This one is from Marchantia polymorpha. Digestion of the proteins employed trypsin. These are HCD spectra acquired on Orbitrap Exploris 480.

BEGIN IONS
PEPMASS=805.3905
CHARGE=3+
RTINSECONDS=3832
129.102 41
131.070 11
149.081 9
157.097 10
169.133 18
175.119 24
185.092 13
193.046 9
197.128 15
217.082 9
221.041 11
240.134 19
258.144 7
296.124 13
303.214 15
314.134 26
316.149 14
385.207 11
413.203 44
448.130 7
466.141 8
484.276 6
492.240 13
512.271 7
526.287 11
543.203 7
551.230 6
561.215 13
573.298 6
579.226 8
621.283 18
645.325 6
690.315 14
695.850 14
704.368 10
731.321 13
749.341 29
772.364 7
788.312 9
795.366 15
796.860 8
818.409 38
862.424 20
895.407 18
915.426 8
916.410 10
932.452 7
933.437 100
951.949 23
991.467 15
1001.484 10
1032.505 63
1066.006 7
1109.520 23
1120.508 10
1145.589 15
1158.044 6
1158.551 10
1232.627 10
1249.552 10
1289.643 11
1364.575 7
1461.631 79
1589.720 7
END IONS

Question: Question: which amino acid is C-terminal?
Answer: Arginine, symbol R.

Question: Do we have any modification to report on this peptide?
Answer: No, nothing to report.

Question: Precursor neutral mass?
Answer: Computed: 2413.150 Da. Method: (m/z − 1.00728) × 3.

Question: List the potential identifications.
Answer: VPSEVIAEKPDEEEIQETTDR
Posterior probability: 99%
Competing matches: none in contention

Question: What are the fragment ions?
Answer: 175.119 y1+ +R; 492.240 y4+ +TTD; 621.283 y5+ +E; 749.341 y6+ +Q; 862.424 y7+ +I; 991.467 y8+ +E; 1120.508 y9+ +E; 1249.552 y10+ +E; 1364.575 y11+ +D; 1461.631 y12+ +P; 731.321 y12++; 1589.720 y13+ +K; 795.366 y13++; 895.407 y15++ +AE; 951.949 y16++ +I; 1001.484 y17++ +V; 1066.006 y18++ +E; 1109.520 y19++ +S; 1158.044 y20++ +P; 772.364 y20+++; 197.128 b2+ +VP; 413.203 b4+ +SE; 512.271 b5+ +V; 169.133 a2+; 385.207 a4+; 484.276 a5+; 157.097 int. PS-CO; 185.092 int. PS; 217.082 int. SE; 240.134 int. EK-H2O; 258.144 int. EK; 296.124 int. PSE-H2O; 314.134 int. PSE; 316.149 int. SEV; 526.287 int. PSEVI; 1158.551 y20++ isotope